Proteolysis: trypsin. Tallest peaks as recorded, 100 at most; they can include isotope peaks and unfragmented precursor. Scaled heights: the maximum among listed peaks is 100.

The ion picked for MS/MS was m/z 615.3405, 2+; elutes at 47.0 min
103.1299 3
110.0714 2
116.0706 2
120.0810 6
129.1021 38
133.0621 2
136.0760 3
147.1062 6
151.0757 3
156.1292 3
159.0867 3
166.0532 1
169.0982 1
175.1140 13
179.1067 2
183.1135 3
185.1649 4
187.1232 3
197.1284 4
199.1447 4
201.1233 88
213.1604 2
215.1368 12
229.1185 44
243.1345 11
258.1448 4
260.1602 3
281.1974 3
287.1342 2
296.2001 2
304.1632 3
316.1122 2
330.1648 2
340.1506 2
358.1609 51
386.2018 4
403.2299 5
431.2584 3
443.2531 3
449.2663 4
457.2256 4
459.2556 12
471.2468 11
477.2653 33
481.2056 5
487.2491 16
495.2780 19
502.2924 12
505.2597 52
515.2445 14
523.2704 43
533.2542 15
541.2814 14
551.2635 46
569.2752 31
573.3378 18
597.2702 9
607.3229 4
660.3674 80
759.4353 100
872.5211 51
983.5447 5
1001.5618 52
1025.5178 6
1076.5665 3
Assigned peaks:
| m/z | ion |
|---|---|
| 304.1632 | y2 +ER |
| 403.2299 | y3 +V |
| 573.3378 | y5 +AV |
| 660.3674 | y6 +S |
| 759.4353 | y7 +V |
| 872.5211 | y8 +I |
| 1001.5618 | y9 +E |
| 229.1185 | b2 +DI |
| 358.1609 | b3 +E |
| 471.2468 | b4 +I |
| 287.1342 | y2-NH3 |
| 386.2018 | y3-NH3 |
| 983.5447 | y9-H2O |
| 340.1506 | b3-H2O |
| 201.1233 | a2 |
| 330.1648 | a3 |
| 443.2531 | a4 |
| 185.1649 | int IV-CO |
| 199.1447 | int VV |
| 213.1604 | int IV |
| 215.1368 | int IE-CO |
| 243.1345 | int IE |
| 258.1448 | int VSA |
Ranked matches:
  DIEIVSAVVER | 99%
Formula: C53H92N14O19; Matched intensity: 55%; Bond coverage: 7 of 10; Precursor neutral mass: 1228.666 Da; Stretches of unproven order: D1-I2, A7-V8, E10-R11